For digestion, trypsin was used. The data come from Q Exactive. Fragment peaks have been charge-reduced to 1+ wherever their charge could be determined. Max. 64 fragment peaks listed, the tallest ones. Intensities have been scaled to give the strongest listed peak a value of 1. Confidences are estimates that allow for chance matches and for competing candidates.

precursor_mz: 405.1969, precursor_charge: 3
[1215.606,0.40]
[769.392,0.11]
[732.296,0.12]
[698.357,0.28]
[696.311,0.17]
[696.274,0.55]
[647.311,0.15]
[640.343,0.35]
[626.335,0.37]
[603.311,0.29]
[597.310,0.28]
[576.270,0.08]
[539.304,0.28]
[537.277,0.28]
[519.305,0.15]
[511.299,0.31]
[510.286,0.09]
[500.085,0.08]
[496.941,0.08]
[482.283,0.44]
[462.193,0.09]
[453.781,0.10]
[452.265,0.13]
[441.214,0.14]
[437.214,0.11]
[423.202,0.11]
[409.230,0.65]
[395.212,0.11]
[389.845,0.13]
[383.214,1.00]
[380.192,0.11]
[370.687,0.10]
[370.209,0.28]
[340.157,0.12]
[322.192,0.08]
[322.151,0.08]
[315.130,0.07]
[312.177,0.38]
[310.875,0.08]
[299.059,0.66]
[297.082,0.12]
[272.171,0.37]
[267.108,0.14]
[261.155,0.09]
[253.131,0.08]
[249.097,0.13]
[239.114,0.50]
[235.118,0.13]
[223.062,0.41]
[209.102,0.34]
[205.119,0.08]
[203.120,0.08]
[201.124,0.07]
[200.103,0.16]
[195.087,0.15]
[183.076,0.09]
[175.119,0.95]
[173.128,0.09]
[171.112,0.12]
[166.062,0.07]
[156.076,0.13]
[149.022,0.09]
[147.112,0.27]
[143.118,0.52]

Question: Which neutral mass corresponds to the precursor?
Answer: First m/z − 1.00728, then × 3: 1212.569 Da.

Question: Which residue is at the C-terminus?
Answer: Residue: arginine (R).

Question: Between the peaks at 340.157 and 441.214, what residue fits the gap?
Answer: The match is threonine (T): gap 101.057, residue mass 101.048.

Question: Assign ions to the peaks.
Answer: 383.21 -> y3; 175.12 -> y1; 239.11 -> b2; 482.28 -> y4; 312.18 -> y2; 626.34 -> y6; 539.30 -> y5; 441.21 -> b4; 732.30 -> b7; 340.16 -> b3; 423.20 -> b4-18; 322.15 -> b3-18

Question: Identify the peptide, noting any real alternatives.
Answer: THTTM[+15.9949]SGVAHR, 0.99